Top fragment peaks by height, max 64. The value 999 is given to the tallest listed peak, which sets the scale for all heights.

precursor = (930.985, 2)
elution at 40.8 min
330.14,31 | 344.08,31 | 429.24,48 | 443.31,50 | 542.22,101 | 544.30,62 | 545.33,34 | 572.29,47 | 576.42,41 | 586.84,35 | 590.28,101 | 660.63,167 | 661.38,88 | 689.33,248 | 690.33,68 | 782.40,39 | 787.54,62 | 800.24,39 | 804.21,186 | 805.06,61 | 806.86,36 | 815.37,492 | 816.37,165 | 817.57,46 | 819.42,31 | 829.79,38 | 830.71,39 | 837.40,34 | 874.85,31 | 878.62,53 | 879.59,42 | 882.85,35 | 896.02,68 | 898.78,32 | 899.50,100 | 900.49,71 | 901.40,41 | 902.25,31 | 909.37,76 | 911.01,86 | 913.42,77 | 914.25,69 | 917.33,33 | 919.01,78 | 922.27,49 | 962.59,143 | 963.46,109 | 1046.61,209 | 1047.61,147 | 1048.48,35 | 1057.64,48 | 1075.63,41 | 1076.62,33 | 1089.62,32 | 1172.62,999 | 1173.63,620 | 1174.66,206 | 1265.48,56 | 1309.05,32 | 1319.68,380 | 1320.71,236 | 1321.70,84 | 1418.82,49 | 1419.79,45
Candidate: LDDVVFPLFPQGGGFPR
Match confidence: 99%
Modifications: none
Molecular formula: C89H129N21O23
Calculated monoisotopic mass: 1859.9570 Da
Bonds covered: 8 of 16
Precursor neutral mass: 1859.955 Da
Fragment annotation:
344.08 → b3
443.31 → b4
542.22 → b5
572.29 → y6-H2O
586.84 → y11^2
590.28 → y6
660.63 → y12^2
689.33 → b6
690.33 → b6 isotope
815.37 → y8
816.37 → y8 isotope
899.50 → b8
900.49 → b8 isotope
962.59 → y9
963.46 → y9 isotope
1046.61 → b9
1047.61 → b9 isotope
1075.63 → y10
1076.62 → y10 isotope
1172.62 → y11
1173.63 → y11 isotope
1319.68 → y12
1320.71 → y12 isotope
1418.82 → y13
1419.79 → y13 isotope

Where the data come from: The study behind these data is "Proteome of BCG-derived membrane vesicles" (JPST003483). Material from Mycobacterium tuberculosis variant bovis BCG was analysed. The sample: strain: BCG; material: membrane vesicles; extract: SDS-PAGE in-gel tryptic digest. The proteins had been digested by trypsin. Recorded on LTQ Orbitrap Velos Pro. Fragment m/z values are accurate only to about 0.5.